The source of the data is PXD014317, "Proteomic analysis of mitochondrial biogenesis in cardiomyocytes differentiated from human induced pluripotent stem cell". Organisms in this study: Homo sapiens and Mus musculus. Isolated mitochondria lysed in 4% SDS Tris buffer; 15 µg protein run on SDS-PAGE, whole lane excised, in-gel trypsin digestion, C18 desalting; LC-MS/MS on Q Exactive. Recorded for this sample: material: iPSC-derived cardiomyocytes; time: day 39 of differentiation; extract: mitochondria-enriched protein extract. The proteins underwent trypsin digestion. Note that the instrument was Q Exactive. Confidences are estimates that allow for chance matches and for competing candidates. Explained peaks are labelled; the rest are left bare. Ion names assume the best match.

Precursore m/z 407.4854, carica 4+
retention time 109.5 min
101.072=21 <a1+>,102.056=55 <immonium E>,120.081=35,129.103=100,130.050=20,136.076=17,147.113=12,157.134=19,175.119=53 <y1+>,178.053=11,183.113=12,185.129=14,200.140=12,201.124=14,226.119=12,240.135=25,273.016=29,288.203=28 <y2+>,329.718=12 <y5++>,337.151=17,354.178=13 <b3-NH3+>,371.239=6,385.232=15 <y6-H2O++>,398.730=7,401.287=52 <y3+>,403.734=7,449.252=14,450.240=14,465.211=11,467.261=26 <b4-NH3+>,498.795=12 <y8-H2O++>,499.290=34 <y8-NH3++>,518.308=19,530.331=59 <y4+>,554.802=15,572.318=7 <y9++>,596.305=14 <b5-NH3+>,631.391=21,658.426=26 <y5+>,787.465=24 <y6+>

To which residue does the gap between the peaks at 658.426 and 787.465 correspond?
Taking the difference yields 129.039, in agreement with glutamate (E), residue mass 129.043.

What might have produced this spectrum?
{"QNKLEQVEKELLR": "firm, 98%"}

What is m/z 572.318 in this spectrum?
m/z 572.318 is identified as y9++, representing the last 9 residues (EQVEKELLR), charge 2+.